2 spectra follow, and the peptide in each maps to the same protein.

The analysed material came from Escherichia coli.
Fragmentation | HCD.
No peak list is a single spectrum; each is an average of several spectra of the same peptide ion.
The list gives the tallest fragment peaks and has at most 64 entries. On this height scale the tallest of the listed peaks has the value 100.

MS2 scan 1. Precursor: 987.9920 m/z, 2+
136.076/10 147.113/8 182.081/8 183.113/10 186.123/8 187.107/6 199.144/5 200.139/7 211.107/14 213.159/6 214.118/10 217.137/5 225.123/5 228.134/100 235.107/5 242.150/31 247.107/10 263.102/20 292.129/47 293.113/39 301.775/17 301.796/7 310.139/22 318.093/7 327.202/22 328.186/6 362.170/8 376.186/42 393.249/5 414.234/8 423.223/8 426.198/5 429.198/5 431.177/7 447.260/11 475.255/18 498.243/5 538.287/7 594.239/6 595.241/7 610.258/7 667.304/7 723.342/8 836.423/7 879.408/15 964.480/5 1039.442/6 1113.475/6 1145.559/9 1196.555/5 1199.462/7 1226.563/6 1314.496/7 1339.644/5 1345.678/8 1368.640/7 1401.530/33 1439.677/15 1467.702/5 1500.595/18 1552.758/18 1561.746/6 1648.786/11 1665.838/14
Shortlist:
  LNVSSETVDASHQALLQY: 0.99
Marked peaks: y(1) = 182.081, y(2) = 310.139, y(3) = 423.223, y(10) = 1145.559, y(12) = 1345.678, y(14) = 1561.746, y(15) = 1648.786, b(2) = 228.134, b(3) = 327.202, b(4) = 414.234, b(13) = 1368.640, b(14) = 1439.677, b(15) = 1552.758, b(16) = 1665.838, y(2)-H2O = 292.129, y(2)-NH3 = 293.113, b(2)-NH3 = 211.107, a(2) = 200.139, Imm-Y = 136.076

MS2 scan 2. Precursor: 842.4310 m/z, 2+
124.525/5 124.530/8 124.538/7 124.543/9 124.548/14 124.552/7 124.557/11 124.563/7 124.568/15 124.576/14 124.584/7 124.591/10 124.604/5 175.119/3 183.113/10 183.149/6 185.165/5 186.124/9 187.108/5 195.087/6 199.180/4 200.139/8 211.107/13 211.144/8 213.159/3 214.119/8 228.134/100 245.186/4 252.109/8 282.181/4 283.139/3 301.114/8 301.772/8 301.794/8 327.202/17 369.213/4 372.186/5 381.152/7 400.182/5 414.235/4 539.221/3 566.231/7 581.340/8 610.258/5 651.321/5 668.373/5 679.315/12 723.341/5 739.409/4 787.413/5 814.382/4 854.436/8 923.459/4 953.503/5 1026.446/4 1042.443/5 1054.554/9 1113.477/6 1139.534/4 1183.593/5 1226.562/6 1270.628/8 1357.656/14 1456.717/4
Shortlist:
  LNVSSETVDASHQALL: 0.99
Marked peaks: y(2) = 245.186, y(5) = 581.340, y(6) = 668.373, y(7) = 739.409, y(8) = 854.436, y(9) = 953.503, y(10) = 1054.554, y(11) = 1183.593, y(12) = 1270.628, y(13) = 1357.656, y(14) = 1456.717, b(2) = 228.134, b(3) = 327.202, b(4) = 414.235, b(2)-NH3 = 211.107, a(2) = 200.139, int. NV-CO = 186.124, int. VS = 187.108, int. NV = 214.119

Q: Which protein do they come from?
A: Protein TraE (traE, P08322).

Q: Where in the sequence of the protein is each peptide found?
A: LNVSSETVDASHQALL (82-97), LNVSSETVDASHQALLQY (82-99).

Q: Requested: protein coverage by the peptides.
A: Sequence coverage: 18/188 residues, 10%.